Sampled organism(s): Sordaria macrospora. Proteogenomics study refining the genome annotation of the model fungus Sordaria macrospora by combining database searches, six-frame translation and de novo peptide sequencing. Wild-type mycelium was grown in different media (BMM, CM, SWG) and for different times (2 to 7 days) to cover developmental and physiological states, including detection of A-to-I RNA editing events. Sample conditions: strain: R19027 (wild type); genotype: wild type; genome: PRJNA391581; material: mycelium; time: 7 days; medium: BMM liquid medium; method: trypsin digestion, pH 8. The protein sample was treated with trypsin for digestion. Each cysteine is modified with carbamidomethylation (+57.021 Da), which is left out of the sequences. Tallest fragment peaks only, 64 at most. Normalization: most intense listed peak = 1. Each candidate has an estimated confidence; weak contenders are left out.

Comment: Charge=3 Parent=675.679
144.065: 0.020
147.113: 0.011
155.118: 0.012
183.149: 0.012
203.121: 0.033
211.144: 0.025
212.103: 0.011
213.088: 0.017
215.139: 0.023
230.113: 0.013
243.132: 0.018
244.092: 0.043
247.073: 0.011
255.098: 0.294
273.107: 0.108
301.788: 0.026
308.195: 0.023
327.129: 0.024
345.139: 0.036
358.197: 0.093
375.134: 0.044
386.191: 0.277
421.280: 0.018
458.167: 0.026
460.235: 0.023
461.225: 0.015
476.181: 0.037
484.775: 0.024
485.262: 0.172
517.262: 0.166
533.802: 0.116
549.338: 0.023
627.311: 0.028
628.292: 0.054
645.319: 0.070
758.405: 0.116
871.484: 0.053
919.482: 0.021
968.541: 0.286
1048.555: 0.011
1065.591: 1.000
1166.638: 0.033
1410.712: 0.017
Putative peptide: (ac)-TEIVMDQTPPILQGPSEK
Est. probability: 0.99
PTMs: acetylation on the N-terminus
Formula: C88H145N21O31S
Calculated mass: 2024.0136 Da
Matched intensity: 92%
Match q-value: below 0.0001
Measured neutral mass: 2024.015 Da
What each peak is:
ion	m/z
y1	147.11
y4	460.24
y5	517.26
y6	645.32
y7	758.41
y8	871.48
y9	968.54
y9++	484.78
y10	1065.59
y11	1166.64
b1	144.07
b2	273.11
b3	386.19
b4	485.26
y6-H2O	627.31
y6-NH3	628.29
y10-NH3	1048.56
b2-H2O	255.10
a3	358.20
int(PI-CO)	183.15
int(PI)	211.14
int(QT-H2O)	212.10
int(EI-CO)	215.14
int(QT)	230.11
int(EI)	243.13
int(DQ)	244.09
int(MD)	247.07
int(PPI)	308.20
int(DQT-H2O)	327.13
int(DQT)	345.14
int(MDQ)	375.13
int(PPIL)	421.28
int(MDQT)	476.18
int(PPILQ)	549.34